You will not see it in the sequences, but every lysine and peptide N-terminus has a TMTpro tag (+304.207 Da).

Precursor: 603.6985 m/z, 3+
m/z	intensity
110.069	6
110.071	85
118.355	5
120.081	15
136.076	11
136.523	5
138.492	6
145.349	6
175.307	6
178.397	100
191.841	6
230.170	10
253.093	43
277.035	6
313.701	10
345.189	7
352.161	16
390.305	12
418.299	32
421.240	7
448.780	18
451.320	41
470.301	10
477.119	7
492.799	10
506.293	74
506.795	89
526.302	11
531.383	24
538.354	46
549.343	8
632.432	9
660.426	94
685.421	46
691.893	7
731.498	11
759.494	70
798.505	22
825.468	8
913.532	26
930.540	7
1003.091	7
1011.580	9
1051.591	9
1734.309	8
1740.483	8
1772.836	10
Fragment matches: 660.426: b3 | 506.795: b6++ iso1 | 110.071: imm H | 506.293: b6++ | 759.494: b4 | 685.421: y3 | 538.354: y2 | 253.093: int(HD) | 451.320: y1 | 418.299: b1 | 913.532: y5 | 531.383: b2 | 798.505: y4 | 448.780: b5++ | 352.161: int(VHD) | 120.081: imm F | 390.305: a1 | 731.498: a4 | 632.432: a3 | 1011.580: b6
Leading candidate: LLEVHDIFSK, 99%
Modified residues: only the fixed ones; Theoretical neutral mass: 1808.0693 Da; Bond coverage: 9 of 9; Source protein: Cell division control protein 53 (CDC53, Q12018); Position in protein: 383-392; Species: Saccharomyces cerevisiae; Observed mass: 1808.074 Da; Stretches of unproven order: none

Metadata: The sample is from Saccharomyces cerevisiae. The sample: strain: W303; material: cells; genotype: wild type; medium: YEPD (yeast extract, peptone, glucose); method: TMT isobaric labelling. enzyme=trypsin. Fragmentation mode: HCD.